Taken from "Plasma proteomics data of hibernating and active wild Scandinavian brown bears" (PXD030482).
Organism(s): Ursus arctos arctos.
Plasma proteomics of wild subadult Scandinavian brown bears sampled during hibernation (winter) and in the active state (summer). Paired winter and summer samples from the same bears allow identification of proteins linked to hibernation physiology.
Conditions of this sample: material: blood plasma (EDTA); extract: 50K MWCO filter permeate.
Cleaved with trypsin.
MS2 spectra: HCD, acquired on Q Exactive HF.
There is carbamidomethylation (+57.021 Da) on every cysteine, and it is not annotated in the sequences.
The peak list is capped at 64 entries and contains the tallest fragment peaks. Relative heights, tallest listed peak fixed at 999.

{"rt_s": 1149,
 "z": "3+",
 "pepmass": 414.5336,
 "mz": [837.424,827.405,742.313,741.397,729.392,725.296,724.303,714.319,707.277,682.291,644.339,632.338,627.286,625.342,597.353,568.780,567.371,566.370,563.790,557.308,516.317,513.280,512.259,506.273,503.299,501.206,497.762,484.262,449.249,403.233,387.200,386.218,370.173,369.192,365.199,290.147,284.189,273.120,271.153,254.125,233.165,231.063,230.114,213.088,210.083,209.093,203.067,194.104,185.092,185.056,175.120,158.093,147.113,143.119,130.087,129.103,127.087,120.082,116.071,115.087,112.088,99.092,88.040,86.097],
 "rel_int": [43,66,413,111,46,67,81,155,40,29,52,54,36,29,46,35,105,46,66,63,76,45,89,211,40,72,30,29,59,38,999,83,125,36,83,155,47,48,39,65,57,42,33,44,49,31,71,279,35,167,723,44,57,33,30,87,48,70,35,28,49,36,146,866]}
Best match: DS(fo)NRPSGIPDR
Conf.: 0.60
Other candidates: (fo)-DSNRPSGIPDR (0.30)
These differ only in where the modification sits.
Annotation, assuming the first: 387.20 -> y3, 86.10 -> imm L/I, 175.12 -> y1, 742.31 -> b7, 194.10 -> y3++, 506.27 -> y9++, 290.15 -> y2, 714.32 -> a7, 88.04 -> a1, 370.17 -> y3-NH3, 741.40 -> y7, 724.30 -> b7-H2O, 501.21 -> b4, 203.07 -> a2, 725.30 -> b7-NH3, 563.79 -> y10++, 557.31 -> y5, 449.25 -> y8++, 644.34 -> y6, 112.09 -> imm R-NH3, 273.12 -> y2-NH3, 213.09 -> int PD, 158.09 -> y1-NH3, 231.06 -> b2, 271.15 -> int NR, 369.19 -> y3-H2O, 185.09 -> int PS, 497.76 -> y9-NH3++